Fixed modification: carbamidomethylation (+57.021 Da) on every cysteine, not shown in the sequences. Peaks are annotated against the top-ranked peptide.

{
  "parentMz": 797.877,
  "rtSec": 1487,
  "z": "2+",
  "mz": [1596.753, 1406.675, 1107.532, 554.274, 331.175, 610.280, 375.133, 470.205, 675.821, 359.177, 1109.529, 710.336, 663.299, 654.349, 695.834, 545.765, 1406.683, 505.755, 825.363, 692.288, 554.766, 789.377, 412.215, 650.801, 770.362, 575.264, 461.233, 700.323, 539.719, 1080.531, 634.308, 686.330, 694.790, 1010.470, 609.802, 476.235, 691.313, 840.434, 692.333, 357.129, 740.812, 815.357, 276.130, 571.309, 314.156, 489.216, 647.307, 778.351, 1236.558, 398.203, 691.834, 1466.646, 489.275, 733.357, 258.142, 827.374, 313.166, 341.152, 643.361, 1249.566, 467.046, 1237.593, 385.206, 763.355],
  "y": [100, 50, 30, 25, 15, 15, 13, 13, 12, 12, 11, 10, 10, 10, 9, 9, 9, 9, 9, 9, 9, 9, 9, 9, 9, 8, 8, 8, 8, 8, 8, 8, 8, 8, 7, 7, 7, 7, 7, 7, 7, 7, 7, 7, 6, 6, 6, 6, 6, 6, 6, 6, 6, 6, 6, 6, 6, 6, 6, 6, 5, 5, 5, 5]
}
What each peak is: y4 at 476.235, y6 +FS at 710.336, y7 +D at 825.363, y9 +GK at 1010.470, y10 +P at 1107.532, y10++ at 554.274, y11 +E at 1236.558, y13 +GI at 1406.683, b4 at 359.177, y2-H2O at 258.142, y6-H2O at 692.333, y11-NH3++ at 610.280, b5-H2O at 470.205, internal PGKD at 398.203
What it could be:
1. GMGIEPGKDFSEAEK | 99%
Mods: none; Formula: C68H107N17O25S; Calculated monoisotopic mass: 1593.7345 Da; Explained intensity: 24%; Bond coverage: 7 of 14; From protein: TIGR02302 family protein (BruAb1_1960, Q57AS0); Taxon: Brucella abortus; Order not shown by the fragments: G1-M2, G3-I4, G7-K8, F10-S11, E12-K15

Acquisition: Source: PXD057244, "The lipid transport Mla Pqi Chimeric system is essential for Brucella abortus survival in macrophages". Sample species: Brucella abortus. The sample: material: cell lysate; extract: Strep-tag affinity pull-down of MpcA (MagStrep XT beads). Digestion: trypsin. Instrument used: timsTOF Pro.